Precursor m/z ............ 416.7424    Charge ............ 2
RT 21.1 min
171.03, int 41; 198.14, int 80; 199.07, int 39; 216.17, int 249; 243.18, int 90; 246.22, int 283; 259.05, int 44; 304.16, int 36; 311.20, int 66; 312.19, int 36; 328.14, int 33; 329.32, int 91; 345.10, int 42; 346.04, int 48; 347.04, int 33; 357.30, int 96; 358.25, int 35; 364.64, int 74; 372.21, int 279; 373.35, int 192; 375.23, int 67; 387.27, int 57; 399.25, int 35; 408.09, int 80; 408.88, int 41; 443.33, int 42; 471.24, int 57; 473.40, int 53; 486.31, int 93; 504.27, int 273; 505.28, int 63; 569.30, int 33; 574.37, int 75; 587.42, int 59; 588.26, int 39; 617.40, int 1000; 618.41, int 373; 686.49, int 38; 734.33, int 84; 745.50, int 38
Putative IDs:
1) SKIEEVK [confident]
Mods: none
Formula: C36H65N9O13
Theoretical neutral mass: 831.4702 Da
Error: +0.1 ppm
Share of listed intensity explained: 66%
Neutral mass: 831.470 Da
Order not shown by the fragments: none
Fragment annotation: 617.40: y5; 618.41: y5 isotope; 246.22: y2; 504.27: y4; 216.17: b2; 357.30: y3-H2O; 486.31: y4-H2O; 329.32: b3; 408.09: precursor-H2O(2+); 198.14: b2-H2O; 375.23: y3; 311.20: b3-H2O; 505.28: y4 isotope; 587.42: b5; 686.49: b6; 745.50: y6; 569.30: b5-H2O

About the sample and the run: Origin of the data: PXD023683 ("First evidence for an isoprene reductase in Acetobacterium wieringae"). Cleavage enzyme: trypsin. Instrument: Orbitrap Fusion Lumos, HCD. Low-resolution MS/MS; allow 0.5 m/z on fragment masses.